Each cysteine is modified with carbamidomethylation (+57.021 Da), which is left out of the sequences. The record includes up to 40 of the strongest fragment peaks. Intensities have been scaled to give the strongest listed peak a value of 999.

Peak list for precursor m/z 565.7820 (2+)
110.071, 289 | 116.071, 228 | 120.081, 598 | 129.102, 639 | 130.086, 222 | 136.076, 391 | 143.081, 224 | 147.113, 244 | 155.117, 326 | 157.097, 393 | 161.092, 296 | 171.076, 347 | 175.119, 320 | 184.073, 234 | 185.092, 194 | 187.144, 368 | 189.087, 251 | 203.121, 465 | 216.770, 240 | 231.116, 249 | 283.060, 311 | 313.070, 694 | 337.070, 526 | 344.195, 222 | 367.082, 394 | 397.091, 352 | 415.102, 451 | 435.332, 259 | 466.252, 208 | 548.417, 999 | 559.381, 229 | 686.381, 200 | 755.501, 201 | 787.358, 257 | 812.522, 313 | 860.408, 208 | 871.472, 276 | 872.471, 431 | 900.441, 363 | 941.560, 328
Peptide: VMLFSAYGDK
Posterior probability: 90%
Mods: none
Elemental formula: C52H79N11O15S
Mass error: +1.5 ppm
Matched intensity: 27%
Backbone bonds with an ion: 3 of 9
Neutral mass: 1129.549 Da
Peak assignments: {"129.102": "y1-H2O", "120.081": "Imm-F", "203.121": "a2", "136.076": "Imm-Y", "900.441": "y8", "787.358": "y7", "231.116": "b2", "147.113": "y1", "130.086": "y1-NH3", "344.195": "b3"}

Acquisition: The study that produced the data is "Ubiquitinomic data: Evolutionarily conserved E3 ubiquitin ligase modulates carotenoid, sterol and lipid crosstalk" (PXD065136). Organism: Phaffia rhodozyma. The sample: strain: CBS 6938; material: cells; time: 12 h culture; extract: K-ε-GG ubiquitin remnant peptide enrichment. Proteolysis: trypsin. Acquisition details: instrument Q Exactive HF-X, fragmentation HCD.